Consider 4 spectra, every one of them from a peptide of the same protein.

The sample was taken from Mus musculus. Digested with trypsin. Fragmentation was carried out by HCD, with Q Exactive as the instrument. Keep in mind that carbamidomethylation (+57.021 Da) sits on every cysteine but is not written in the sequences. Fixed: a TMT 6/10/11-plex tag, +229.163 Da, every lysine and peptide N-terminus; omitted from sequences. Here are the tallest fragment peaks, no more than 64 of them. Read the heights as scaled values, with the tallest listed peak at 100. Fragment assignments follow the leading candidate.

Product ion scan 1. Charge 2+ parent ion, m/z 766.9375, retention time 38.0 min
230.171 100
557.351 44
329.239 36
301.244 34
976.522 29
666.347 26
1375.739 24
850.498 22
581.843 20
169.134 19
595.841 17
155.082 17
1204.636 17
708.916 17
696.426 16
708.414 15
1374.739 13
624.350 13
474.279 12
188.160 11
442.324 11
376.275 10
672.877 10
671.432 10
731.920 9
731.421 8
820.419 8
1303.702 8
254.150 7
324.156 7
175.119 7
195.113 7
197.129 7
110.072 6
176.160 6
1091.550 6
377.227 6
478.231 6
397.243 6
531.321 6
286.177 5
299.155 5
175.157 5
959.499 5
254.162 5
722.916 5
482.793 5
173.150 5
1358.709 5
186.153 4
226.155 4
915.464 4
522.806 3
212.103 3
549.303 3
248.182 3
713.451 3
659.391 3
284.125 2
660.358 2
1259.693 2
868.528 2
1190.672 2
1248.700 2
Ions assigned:
- 286.177: y3 +PVA
- 666.347: y7
- 820.419: y9 +PG
- 976.522: y10 +R
- 1091.550: y11 +D
- 1204.636: y12 +L
- 329.239: b1 +V
- 442.324: b2 +L
- 557.351: b3 +D
- 713.451: b4 +R
- 482.793: b7++ +PGP
- 531.321: b8++ +P
- 1190.672: b9 +E
- 595.841: b9++
- 624.350: b10++ +G
- 672.877: b11++ +P
- 959.499: y10-NH3
- 696.426: b4-NH3
- 850.498: b6-NH3
- 474.279: b7-NH3++
- 522.806: b8-NH3++
- 301.244: a1
- 155.082: int. PG
- 169.134: int. PV-CO
- 195.113: int. PP
- 197.129: int. PV
- 254.150: int. GPV
- 254.162: int. RP
- 284.125: int. PEG
- 324.156: int. PPE
- 478.231: int. PGPPE
- 230.171: intact tag
Shortlist:
#1 VLDRPGPPEGPVA [0.99]

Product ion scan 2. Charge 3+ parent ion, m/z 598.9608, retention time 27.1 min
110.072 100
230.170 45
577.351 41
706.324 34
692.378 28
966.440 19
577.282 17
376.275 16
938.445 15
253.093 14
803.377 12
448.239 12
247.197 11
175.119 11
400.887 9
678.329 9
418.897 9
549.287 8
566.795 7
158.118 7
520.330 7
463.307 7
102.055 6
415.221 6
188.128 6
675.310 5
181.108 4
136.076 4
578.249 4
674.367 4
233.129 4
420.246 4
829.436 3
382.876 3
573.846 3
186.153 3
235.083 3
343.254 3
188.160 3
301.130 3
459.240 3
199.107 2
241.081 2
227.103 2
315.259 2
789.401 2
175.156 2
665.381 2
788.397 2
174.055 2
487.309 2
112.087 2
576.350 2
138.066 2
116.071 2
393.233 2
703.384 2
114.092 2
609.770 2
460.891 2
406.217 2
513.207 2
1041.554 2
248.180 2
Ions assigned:
- 376.275: y1 +K
- 463.307: y2 +S
- 520.330: y3 +G
- 577.351: y4 +G
- 692.378: y5 +D
- 829.436: y6 +H
- 415.221: y6++
- 448.239: b1 +W[+31.9898]
- 577.282: b2 +E
- 706.324: b3 +E
- 803.377: b4 +P
- 966.440: b5 +Y
- 609.770: b7++ +HD
- 674.367: y5-H2O
- 406.217: y6-H2O++
- 420.246: a1
- 549.287: a2
- 678.329: a3
- 938.445: a5
- 199.107: int. EP-CO
- 227.103: int. EP
- 253.093: int. HD
- 301.130: int. YH
- 513.207: int. PYHD
- 102.055: E immonium
- 110.072: H immonium
- 136.076: Y immonium
- 230.170: intact tag
Shortlist:
#1 W[+31.9898]EEPYHDGGSK [0.90]

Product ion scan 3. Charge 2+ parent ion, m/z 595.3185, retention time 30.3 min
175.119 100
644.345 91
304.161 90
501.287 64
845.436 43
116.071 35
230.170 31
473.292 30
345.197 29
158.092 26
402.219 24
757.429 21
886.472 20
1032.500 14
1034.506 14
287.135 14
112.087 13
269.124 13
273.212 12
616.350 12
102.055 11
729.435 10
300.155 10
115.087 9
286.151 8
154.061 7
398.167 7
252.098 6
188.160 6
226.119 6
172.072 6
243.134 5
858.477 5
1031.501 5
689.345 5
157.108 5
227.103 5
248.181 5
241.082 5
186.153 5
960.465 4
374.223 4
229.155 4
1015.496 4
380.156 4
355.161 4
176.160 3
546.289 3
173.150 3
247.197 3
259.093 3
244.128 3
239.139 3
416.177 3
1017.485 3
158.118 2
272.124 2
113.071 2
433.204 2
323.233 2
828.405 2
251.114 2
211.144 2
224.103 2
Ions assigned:
- 175.119: y1 +R
- 304.161: y2 +E
- 433.204: y3 +E
- 546.289: y4 +I
- 689.345: y5 +E[+14.0157]
- 845.436: y7 +GV
- 345.197: b1 +D
- 402.219: b2 +G
- 501.287: b3 +V
- 644.345: b4 +E[+14.0157]
- 757.429: b5 +I
- 886.472: b6 +E
- 157.108: y1-H2O
- 158.092: y1-NH3
- 286.151: y2-H2O
- 287.135: y2-NH3
- 416.177: y3-NH3
- 828.405: y7-NH3
- 374.223: a2
- 473.292: a3
- 616.350: a4
- 729.435: a5
- 858.477: a6
- 241.082: int. EE-H2O
- 243.134: int. VE[+14.0157]
- 259.093: int. EE
- 300.155: int. GVE[+14.0157]
- 102.055: E immonium
- 112.087: R-NH3 immonium
- 230.170: intact tag
Shortlist:
#1 DGVE[+14.0157]IEER [0.90]

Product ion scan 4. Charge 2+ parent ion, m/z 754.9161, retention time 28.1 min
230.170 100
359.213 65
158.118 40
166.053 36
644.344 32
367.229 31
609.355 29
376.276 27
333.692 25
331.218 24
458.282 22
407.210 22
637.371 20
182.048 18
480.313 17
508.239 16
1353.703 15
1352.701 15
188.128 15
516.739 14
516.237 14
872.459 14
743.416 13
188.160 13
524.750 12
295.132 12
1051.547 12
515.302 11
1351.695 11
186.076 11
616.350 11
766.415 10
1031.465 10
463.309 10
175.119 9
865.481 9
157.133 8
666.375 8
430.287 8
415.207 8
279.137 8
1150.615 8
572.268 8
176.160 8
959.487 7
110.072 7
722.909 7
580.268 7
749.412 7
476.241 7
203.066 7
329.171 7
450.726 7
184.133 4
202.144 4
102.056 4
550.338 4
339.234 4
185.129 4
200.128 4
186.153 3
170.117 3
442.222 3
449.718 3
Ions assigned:
- 376.276: y1 +K
- 463.309: y2 +S
- 550.338: y3 +S
- 637.371: y4 +S
- 766.415: y5 +E
- 865.481: y6 +V
- 1051.547: y8 +GE
- 1150.615: y9 +V
- 359.213: b1 +E
- 458.282: b2 +V
- 515.302: b3 +G
- 644.344: b4 +E
- 743.416: b5 +V
- 872.459: b6 +E
- 959.487: b7 +S
- 331.218: a1
- 430.287: a2
- 616.350: a4
- 102.056: E immonium
- 230.170: intact tag
Shortlist:
#1 EVGEVESSSK [0.99]

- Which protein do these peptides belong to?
  Titin (Ttn, A2ASS6).